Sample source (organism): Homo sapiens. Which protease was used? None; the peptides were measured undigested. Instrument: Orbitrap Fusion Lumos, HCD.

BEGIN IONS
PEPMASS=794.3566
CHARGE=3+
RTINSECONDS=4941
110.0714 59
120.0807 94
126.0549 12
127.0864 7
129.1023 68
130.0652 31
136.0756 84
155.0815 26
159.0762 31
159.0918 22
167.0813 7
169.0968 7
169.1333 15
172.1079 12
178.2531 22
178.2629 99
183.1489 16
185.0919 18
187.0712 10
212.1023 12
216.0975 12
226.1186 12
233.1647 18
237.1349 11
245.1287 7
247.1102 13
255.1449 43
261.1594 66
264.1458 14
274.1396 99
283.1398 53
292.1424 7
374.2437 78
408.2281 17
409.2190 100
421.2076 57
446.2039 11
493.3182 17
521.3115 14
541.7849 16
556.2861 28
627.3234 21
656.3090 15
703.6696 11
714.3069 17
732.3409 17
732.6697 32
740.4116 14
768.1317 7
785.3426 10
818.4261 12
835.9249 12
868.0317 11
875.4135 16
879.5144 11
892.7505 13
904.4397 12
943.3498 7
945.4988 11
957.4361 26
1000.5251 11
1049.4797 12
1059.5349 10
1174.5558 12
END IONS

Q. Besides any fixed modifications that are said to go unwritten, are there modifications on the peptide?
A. No, none.

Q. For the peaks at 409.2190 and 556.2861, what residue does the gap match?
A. Observed 147.0671, residue mass 147.0684, matched to phenylalanine (F).

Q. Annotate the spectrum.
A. immonium H 110.0714, immonium F 120.0807, immonium Y 136.0756, a2 159.0762, b2 187.0712, APG internal 226.1186, y2-H2O 237.1349, y2 255.1449, PGQ internal 283.1398, PGH internal 292.1424, y4 409.2190, PGQY internal 446.2039, y5 556.2861, y6 627.3234, y12^2 656.3090, y20^3 732.3409, y20^3 13C 732.6697, y7 740.4116, y16^2 875.4135, y19^2 1049.4797, y10 1059.5349, y11 1174.5558

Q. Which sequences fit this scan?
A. DAPGQYGAYFHDDGFLAFPGHV 0.99